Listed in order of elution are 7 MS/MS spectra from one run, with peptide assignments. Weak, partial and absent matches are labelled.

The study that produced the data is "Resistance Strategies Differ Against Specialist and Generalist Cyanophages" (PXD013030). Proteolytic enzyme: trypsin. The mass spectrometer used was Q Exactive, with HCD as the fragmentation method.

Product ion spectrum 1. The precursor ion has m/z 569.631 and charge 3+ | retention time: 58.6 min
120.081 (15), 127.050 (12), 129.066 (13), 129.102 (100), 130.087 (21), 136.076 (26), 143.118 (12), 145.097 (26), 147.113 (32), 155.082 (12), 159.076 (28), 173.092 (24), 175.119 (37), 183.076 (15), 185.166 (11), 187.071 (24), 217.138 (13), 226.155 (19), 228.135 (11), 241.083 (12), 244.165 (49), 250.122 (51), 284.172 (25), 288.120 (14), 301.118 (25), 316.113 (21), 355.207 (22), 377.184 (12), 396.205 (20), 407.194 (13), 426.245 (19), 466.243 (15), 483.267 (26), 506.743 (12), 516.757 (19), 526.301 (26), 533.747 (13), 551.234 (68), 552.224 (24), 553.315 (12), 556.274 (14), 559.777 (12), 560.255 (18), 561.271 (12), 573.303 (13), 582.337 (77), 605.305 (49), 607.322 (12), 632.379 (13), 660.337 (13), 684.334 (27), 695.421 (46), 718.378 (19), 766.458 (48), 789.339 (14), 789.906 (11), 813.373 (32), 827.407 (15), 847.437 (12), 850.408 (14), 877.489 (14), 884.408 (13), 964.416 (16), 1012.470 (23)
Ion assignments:
129.102  y1-H2O
130.087  y1-NH3
147.113  y1
226.155  b2
284.172  y2
355.207  y3
407.194  b7(2+)
466.243  y4-NH3
483.267  y4
506.743  b9(2+)
556.274  b5
582.337  y5
684.334  b6
695.421  y6
766.458  y7
789.906  y14(2+)
813.373  b7
877.489  y8-NH3
1012.470  b9
Proposed sequence: KPSQDQEQALVQAHK
Confidence in the match: 99%

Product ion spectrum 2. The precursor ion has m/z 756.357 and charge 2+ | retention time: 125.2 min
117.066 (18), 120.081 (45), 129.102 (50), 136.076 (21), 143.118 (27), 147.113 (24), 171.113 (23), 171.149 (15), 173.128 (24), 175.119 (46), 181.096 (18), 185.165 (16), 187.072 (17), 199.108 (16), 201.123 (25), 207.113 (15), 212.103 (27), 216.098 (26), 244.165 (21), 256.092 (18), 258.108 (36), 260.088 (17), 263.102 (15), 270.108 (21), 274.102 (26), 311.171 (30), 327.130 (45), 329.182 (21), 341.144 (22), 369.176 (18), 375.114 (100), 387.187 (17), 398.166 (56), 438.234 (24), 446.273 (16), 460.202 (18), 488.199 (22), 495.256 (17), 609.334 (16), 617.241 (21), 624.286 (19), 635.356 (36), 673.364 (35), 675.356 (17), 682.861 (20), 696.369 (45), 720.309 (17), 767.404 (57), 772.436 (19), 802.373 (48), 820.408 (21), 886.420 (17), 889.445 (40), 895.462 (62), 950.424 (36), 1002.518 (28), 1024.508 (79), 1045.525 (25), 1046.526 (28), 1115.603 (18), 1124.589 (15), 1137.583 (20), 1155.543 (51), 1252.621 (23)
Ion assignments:
117.066  a1
136.076  Imm-Y
175.119  y1
260.088  b2
375.114  b3
446.273  y4
460.202  a4
488.199  b4
609.334  y5
617.241  b5
696.369  y6
767.404  y7
895.462  y8
1024.508  y9
1137.583  y10
1252.621  y11
Proposed sequence: [Carbamidomethyl]-SDDLEQASYSLAR
Confidence in the match: 70%
Next best: SD[Carbamidomethyl]DLEQASYSLAR - 5%
Positional isomers that this scan does not fully resolve.

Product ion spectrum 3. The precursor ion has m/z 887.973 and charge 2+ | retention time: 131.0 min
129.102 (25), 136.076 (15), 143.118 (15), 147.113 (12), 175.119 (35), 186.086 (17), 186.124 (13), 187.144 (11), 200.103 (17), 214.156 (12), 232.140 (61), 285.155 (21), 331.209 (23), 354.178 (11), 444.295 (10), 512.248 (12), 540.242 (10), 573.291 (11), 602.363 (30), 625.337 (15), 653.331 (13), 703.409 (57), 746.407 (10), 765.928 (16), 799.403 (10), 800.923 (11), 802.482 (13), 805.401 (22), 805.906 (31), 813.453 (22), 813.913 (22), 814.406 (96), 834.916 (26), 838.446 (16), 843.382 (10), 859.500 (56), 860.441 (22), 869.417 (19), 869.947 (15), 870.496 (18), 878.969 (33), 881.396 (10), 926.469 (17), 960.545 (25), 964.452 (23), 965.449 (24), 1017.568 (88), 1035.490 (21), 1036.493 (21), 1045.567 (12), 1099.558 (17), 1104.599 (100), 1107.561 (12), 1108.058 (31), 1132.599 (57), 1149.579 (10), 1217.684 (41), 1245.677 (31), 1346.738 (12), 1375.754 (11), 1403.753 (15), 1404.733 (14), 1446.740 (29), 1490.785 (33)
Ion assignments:
129.102  a2
175.119  y1
186.086  internal GQ
232.140  y2
285.155  b3
331.209  y3
354.178  b4-H2O
444.295  y4
540.242  b6-H2O
602.363  y6
653.331  b7-H2O
703.409  y7
800.923  y17-H2O(2+)
802.482  y8
859.500  y9
878.969  prec-H2O(2+)
960.545  y10
1017.568  y11
1104.599  y12
1217.684  y13
1346.738  y14
1403.753  y15
1490.785  y16
Proposed sequence: VGQSGT[Formyl]LSGTGVTGTLVGR
Confidence in the match: 65%
Next best: VGQSGTLS[Formyl]GTGVTGTLVGR - 20%
Positional isomers that this scan does not fully resolve.

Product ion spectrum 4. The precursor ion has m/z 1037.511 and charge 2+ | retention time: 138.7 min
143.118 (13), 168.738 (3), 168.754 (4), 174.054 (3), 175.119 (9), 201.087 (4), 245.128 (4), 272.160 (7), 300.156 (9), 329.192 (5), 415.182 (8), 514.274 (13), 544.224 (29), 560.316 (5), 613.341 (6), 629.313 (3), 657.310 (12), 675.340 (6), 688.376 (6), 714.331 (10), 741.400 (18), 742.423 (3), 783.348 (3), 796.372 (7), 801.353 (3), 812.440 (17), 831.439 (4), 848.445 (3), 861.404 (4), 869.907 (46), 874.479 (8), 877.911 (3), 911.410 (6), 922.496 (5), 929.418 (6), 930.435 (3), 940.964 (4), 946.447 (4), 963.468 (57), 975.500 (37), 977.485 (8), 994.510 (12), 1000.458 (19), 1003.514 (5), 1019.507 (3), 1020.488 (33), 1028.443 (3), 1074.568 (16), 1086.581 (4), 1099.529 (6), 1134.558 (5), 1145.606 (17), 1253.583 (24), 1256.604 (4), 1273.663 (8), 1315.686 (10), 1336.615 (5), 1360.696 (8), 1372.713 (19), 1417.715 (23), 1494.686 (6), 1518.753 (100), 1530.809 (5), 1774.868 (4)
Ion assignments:
143.118  a1
175.119  y1
272.160  a2
300.156  b2
329.192  y3
415.182  b3
514.274  y5
544.224  b4
613.341  y6
629.313  a5
657.310  b5
714.331  b6
741.400  y8
783.348  b7-H2O
812.440  y9
911.410  b8-H2O
929.418  b8
975.500  y10
1000.458  b9
1074.568  y11
1099.529  b10
1145.606  y12
1273.663  y13
1360.696  y14
1417.715  y15
1530.809  y16
1774.868  y18
Proposed sequence: [Carbamidomethyl]-IEDELGSQAVYAGAVGQGPR
Confidence in the match: 70%
Next best: IE[Carbamidomethyl]DELGSQAVYAGAVGQGPR - 5%
Positional isomers that this scan does not fully resolve.

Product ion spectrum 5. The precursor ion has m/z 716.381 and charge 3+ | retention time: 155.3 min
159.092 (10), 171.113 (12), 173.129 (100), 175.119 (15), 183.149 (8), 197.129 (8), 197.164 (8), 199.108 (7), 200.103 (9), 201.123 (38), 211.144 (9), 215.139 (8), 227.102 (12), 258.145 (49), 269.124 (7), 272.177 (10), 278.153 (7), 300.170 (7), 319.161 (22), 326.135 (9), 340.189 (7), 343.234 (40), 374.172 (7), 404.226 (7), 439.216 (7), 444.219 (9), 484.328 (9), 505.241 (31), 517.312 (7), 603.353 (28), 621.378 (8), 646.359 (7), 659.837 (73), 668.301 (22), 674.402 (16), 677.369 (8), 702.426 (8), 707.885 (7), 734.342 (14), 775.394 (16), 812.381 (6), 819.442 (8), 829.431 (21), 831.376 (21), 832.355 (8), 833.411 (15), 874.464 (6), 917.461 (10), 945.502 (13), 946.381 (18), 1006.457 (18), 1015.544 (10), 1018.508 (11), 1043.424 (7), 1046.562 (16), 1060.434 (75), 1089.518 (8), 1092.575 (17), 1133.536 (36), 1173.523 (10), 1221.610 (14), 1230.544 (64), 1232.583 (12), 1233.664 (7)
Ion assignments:
175.119  y1
199.108  b4-NH3(2+)
227.102  b2-NH3
404.226  y3
517.312  y4
646.359  y5
677.369  y19(3+)
775.394  y6
874.464  y7
1015.544  y19(2+)
1018.508  y9
1133.536  y10
Proposed sequence: DKGLLVSVEAN[Deamidated]GSVEEITQR picked at isotope +2
Confidence in the match: 45%
Next best: DKGLLVSVEANGSVEEITQR picked at isotope +3 - 45%
Deamidation and a 13C precursor both add about 1 Da.

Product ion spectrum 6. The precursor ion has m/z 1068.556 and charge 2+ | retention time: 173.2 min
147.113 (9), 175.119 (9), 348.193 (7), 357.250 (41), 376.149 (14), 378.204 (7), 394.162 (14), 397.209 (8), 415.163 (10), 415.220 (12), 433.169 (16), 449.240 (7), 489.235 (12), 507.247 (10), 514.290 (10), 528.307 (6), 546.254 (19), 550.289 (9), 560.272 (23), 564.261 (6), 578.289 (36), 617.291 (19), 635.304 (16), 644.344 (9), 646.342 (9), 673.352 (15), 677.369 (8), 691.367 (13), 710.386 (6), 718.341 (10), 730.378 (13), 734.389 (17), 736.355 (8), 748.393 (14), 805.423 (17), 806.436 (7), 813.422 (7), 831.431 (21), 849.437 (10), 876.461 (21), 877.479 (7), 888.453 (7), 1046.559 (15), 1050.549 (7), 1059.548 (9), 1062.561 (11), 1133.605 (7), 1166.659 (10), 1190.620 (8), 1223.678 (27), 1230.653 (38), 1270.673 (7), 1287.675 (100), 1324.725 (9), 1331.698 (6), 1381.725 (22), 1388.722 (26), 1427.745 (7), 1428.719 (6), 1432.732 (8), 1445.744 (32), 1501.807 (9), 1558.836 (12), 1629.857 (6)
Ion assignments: no assignments
Proposed sequence: no peptide assigned

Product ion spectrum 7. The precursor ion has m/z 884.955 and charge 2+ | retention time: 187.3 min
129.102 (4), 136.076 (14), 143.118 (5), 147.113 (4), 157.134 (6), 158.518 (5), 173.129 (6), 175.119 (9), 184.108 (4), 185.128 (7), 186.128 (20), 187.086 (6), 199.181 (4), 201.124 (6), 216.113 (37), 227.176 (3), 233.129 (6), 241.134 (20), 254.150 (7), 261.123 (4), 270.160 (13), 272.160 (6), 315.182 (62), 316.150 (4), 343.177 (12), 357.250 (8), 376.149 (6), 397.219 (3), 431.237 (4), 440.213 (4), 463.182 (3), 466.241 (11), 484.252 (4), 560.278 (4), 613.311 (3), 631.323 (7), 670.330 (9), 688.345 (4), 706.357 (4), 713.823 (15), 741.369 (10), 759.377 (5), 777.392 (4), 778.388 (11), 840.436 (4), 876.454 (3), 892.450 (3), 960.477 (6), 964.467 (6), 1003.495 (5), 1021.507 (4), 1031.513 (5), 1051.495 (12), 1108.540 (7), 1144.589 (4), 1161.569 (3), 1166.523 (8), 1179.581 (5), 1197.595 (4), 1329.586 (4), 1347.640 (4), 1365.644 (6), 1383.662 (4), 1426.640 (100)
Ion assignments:
136.076  Imm-Y
175.119  y1
199.181  a2
227.176  b2
466.241  y3
613.311  y4
670.330  y5
741.369  y6
Proposed sequence: LIAEREEWAGFYQR picked at isotope +1
Confidence in the match: 65%
Next best: KM[Oxidation]AETSLVASEQRFR - 10%
The fragments do not clearly separate these candidates.